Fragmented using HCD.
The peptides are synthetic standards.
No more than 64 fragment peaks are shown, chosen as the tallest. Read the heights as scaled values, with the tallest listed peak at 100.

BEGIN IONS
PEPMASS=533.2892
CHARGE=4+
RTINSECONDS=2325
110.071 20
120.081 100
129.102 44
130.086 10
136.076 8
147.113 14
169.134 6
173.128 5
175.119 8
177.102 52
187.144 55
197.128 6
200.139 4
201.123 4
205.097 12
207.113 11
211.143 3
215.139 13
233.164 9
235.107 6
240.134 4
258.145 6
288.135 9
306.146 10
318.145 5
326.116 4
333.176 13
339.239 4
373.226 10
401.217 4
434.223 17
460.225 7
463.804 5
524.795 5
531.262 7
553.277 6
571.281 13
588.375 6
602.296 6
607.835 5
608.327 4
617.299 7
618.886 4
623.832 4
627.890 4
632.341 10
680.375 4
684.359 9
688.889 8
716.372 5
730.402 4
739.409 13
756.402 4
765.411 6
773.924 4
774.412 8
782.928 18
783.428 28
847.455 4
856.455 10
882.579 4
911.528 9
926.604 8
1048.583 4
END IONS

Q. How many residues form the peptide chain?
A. 19 amino acid residues.

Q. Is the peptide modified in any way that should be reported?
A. No, none.

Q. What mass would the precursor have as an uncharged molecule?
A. By the relation M = (m/z − 1.00728) × 4, M is 2129.128 Da.

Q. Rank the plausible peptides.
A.
#1 GFTLFSTLTNHKVIHTGEK [very strong]

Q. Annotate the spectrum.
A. y1+ at 147.113 | y3+ at 333.176 | y4+ at 434.223 | y5+ at 571.281 | y6+ at 684.359 | y7+ at 783.428 | y8+ at 911.528 | y9+ at 1048.583 | y9++ at 524.795 | y11++ at 632.341 | y12++ at 688.889 | y13++ at 739.409 | y14++ at 782.928 | y15++ at 856.455 | b2+ at 205.097 | b3+ at 306.146 | y1-H2O+ at 129.102 | y1-NH3+ at 130.086 | y2-H2O+ at 258.145 | y5-H2O+ at 553.277 | y7-H2O+ at 765.411 | y11-NH3++ at 623.832 | y12-NH3++ at 680.375 | y13-H2O++ at 730.402 | y14-H2O++ at 773.924 | y14-NH3++ at 774.412 | y15-H2O++ at 847.455 | b3-H2O+ at 288.135 | b4-H2O+ at 401.217 | a2+ at 177.102 | int. TL-CO at 187.144 | int. TL-H2O at 197.128 | int. FS-CO at 207.113 | int. TL at 215.139 | int. FS at 235.107 | immonium H at 110.071 | immonium F at 120.081